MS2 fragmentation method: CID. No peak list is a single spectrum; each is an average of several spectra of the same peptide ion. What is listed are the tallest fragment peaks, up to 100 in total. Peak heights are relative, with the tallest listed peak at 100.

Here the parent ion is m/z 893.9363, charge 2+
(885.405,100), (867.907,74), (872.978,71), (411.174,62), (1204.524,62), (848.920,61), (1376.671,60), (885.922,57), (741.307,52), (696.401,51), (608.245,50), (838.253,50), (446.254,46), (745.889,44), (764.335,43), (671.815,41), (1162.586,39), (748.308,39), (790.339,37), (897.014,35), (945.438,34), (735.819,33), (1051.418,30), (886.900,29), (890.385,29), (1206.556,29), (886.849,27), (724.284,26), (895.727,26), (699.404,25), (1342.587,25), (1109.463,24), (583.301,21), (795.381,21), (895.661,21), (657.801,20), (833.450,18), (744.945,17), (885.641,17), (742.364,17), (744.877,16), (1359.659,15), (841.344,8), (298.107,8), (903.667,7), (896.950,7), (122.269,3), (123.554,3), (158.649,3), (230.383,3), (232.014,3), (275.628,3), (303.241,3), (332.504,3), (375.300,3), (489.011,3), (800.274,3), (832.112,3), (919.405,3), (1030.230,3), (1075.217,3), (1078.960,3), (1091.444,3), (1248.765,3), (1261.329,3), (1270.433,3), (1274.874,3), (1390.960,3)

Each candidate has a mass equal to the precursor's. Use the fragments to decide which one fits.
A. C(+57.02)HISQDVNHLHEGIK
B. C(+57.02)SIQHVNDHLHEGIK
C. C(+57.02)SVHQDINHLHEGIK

Choice A, C(+57.02)HISQDVNHLHEGIK. Matched b and y ions stand at 12 for A, 8 for B and 8 for C.

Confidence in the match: confident
Marked peaks:
y4	446.254
y5	583.301
y6	696.401
y7	833.450
y12	1376.671
b2	298.107
b3	411.174
b6	741.307
b9	1091.444
b10	1204.524
b12(2+)	735.819
b13(2+)	764.335
y12-NH3	1359.659
b5-H2O	608.245
b6-NH3	724.284
precursor-NH3(2+)	885.405
precursor-NH3(2+) isotope	885.922